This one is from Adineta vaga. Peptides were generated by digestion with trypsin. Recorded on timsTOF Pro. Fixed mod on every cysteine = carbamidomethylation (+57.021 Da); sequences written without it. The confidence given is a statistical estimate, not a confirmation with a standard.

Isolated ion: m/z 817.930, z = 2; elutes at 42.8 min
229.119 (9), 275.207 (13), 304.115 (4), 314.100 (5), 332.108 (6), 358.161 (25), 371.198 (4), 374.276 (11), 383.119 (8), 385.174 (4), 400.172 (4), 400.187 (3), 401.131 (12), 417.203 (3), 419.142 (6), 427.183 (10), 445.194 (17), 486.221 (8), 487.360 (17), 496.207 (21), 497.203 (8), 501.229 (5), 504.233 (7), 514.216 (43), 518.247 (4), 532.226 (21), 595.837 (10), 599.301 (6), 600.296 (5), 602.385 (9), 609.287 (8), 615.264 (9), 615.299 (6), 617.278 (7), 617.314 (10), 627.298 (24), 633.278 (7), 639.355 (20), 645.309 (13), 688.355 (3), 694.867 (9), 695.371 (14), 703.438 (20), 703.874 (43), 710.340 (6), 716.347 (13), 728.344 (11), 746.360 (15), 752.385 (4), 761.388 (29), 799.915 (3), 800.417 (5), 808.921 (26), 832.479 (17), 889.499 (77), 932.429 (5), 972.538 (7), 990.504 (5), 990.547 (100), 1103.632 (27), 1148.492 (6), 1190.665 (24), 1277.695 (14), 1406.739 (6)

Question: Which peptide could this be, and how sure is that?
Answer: IDESSITGETDLVKK
Estimated confidence: almost certain, 99%

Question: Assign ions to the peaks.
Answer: [(275.207, "y2"), (374.276, "y3"), (487.360, "y4"), (602.385, "y5"), (703.438, "y6"), (832.479, "y7"), (889.499, "y8"), (990.547, "y9"), (1103.632, "y10"), (1190.665, "y11"), (595.837, "y11 2+"), (1277.695, "y12"), (639.355, "y12 2+"), (1406.739, "y13"), (703.874, "y13 2+"), (761.388, "y14 2+"), (229.119, "b2"), (358.161, "b3"), (445.194, "b4"), (532.226, "b5"), (645.309, "b6"), (746.360, "b7"), (932.429, "b9"), (1148.492, "b11"), (972.538, "y9-H2O"), (694.867, "y13-H2O 2+"), (752.385, "y14-H2O 2+"), (427.183, "b4-H2O"), (514.216, "b5-H2O"), (627.298, "b6-H2O"), (728.344, "b7-H2O"), (504.233, "a5"), (617.314, "a6"), (808.921, "p-H2O 2+"), (304.115, "internal-ESS"), (314.100, "internal-DES-H2O"), (332.108, "internal-DES"), (419.142, "internal-DESS"), (695.371, "y13-H2O 2+ 13C")]